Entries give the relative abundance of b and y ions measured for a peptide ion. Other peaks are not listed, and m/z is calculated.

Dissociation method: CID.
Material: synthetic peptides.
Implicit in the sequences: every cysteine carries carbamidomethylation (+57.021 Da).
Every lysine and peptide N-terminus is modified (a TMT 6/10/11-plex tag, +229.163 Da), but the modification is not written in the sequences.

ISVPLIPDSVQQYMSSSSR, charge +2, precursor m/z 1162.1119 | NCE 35
343.254 7 = b1
430.286 25 = b2
436.215 1 = y4
523.247 4 = y5
529.355 44 = b3
626.407 6 = b4
654.288 3 = y6
736.328 1 = y13 2+
739.492 31 = b5
817.351 4 = y7
852.576 48 = b6
897.938 4 = y16 2+
945.409 3 = y8
949.628 2 = b7
1064.655 22 = b8
1073.468 6 = y9
1172.536 2 = y10
1250.756 2 = b10
1259.568 52 = y11
1374.595 2 = y12
1378.814 2 = b11
1471.648 100 = y13
1506.873 1 = b12
1584.732 9 = y14
1669.936 2 = b13
1697.816 2 = y15
1794.869 76 = y16
1800.977 2 = b14
1893.938 3 = y17
1980.969 11 = y18

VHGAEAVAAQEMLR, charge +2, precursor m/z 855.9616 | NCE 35
288.203 2 = y2
329.239 33 = b1
419.243 11 = y3
447.256 10 = b7 2+
459.247 1 = y8 2+
466.298 30 = b2
482.774 20 = b8 2+
518.293 10 = b9 2+
523.319 7 = b3
548.286 9 = y4
582.322 9 = b10 2+
594.356 17 = b4
594.806 1 = y11 2+
623.316 2 = y12 2+
646.843 33 = b11 2+
676.345 5 = y5
691.846 58 = y13 2+
712.364 1 = b12 2+
723.399 46 = b5
747.382 29 = y6
768.906 8 = b13 2+
794.436 40 = b6
818.419 54 = y7
893.504 33 = b7
917.487 24 = y8
964.541 25 = b8
988.524 51 = y9
1035.578 18 = b9
1117.567 34 = y10
1163.637 6 = b10
1188.604 22 = y11
1245.626 96 = y12
1292.680 12 = b11
1382.685 100 = y13
1423.720 6 = b12
1536.804 22 = b13

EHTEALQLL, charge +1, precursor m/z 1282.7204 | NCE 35
496.272 5 = b2
597.319 5 = b3
726.362 24 = b4
797.399 32 = b5
910.483 46 = b6
924.515 8 = y8
1038.542 84 = b7
1151.626 100 = b8

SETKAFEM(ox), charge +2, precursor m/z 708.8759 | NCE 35
317.202 3 = b1
446.245 10 = b2
452.779 10 = b4 2+
488.297 16 = b5 2+
561.832 35 = b6 2+
626.353 100 = b7 2+
870.459 2 = y5
904.550 2 = b4
971.507 6 = y6
975.588 3 = b5
1100.550 2 = y7
1122.656 3 = b6
1251.698 1 = b7

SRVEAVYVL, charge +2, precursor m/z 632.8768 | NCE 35
231.170 2 = y2
351.211 5 = b4 2+
386.729 4 = b5 2+
436.264 12 = b6 2+
517.795 59 = b7 2+
567.329 100 = b8 2+
701.414 2 = b4
772.451 2 = b5
871.520 12 = b6
1034.583 19 = b7
1133.652 2 = b8

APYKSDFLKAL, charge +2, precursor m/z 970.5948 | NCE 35
301.207 2 = b1
560.397 9 = y3
561.323 3 = b3
673.481 2 = y4
690.900 4 = b8 2+
820.549 100 = y5
869.529 38 = b9 2+
905.048 37 = b10 2+
918.581 6 = b4
935.576 4 = y6
1005.613 2 = b5
1022.608 5 = y7
1120.640 23 = b6
1267.709 4 = b7
1379.866 3 = y8
1380.793 5 = b8
1542.930 1 = y9
1639.982 14 = y10

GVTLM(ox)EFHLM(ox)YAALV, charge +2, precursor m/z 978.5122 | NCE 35
580.802 4 = b8 2+
600.392 2 = b4
605.302 2 = y10 2+
637.344 4 = b9 2+
678.820 8 = y11 2+
683.343 1 = y6
710.862 17 = b10 2+
747.427 2 = b5
785.886 1 = y13 2+
792.394 20 = b11 2+
796.427 20 = y7
827.912 43 = b12 2+
835.420 2 = y14 2+
863.431 100 = b13 2+
876.470 4 = b6
919.973 53 = b14 2+
933.486 2 = y8
1023.538 3 = b7
1080.555 1 = y9
1160.597 4 = b8
1273.681 3 = b9

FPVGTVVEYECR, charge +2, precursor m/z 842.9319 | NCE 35
335.150 12 = y2
377.239 35 = b1
428.187 3 = y6 2+
464.192 3 = y3
474.291 5 = b2
477.721 3 = y7 2+
528.245 10 = y8 2+
556.756 23 = y9 2+
573.360 7 = b3
606.290 4 = y10 2+
627.255 31 = y4
630.381 7 = b4
654.816 63 = y11 2+
731.429 12 = b5
756.298 13 = y5
830.497 7 = b6
855.367 8 = y6
929.566 9 = b7
954.435 7 = y7
1055.483 4 = y8
1058.608 19 = b8
1112.504 14 = y9
1211.573 5 = y10
1221.672 4 = b9
1308.625 100 = y11
1350.714 16 = b10
1510.745 5 = b11

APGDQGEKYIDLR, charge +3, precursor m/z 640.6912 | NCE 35
288.203 22 = y2
301.207 3 = b1
518.821 1 = y6 2+
570.308 8 = b4
621.348 2 = b8 2+
675.883 10 = y9 2+
702.880 1 = b9 2+
759.422 2 = b10 2+
810.433 3 = y12 2+
816.935 100 = b11 2+
873.477 2 = b12 2+